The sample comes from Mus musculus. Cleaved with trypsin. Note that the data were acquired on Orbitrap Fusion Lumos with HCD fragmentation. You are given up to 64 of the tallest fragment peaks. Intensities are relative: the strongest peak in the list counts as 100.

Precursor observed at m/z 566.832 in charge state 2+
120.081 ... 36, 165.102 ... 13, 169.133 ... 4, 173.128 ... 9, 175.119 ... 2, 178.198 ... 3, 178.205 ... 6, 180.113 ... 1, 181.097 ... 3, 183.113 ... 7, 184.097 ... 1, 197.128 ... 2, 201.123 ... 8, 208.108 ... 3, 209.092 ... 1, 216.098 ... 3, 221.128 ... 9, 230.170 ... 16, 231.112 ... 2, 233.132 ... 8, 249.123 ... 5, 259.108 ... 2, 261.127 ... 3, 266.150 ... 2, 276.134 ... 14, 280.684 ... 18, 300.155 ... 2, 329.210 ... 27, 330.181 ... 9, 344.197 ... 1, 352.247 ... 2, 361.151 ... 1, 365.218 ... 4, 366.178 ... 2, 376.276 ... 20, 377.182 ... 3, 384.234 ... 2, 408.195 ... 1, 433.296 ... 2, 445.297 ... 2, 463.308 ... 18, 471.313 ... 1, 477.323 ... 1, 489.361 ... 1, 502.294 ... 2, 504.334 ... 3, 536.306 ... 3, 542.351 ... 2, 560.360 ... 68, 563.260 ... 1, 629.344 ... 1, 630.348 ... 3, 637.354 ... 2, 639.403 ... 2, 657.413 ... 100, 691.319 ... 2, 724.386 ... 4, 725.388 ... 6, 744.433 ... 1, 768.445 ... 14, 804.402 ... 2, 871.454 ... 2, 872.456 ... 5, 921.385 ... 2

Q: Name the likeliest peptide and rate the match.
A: VTFQPPSK(tmt) - near certain, 99%

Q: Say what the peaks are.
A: 376.276 = y1 +K(tmt), 463.308 = y2 +S, 560.360 = y3 +P, 657.413 = y4 +P, 329.210 = y4^2+, 201.123 = b2 +VT, 445.297 = y2-18, 542.351 = y3-18, 639.403 = y4-18, 768.445 = y5-17, 384.234 = y5-18^2+, 183.113 = b2-18, 330.181 = b3-18, 173.128 = a2, 221.128 = internal TF-28, 231.112 = internal TF-18, 249.123 = internal TF, 276.134 = internal FQ, 377.182 = internal TFQ, 120.081 = imm F, 230.170 = intact tag

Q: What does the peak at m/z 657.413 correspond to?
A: Assignment for m/z 657.413: y4, i.e. the last 4 residues (PPSK), charge 1+.

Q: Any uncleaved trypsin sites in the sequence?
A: It has none.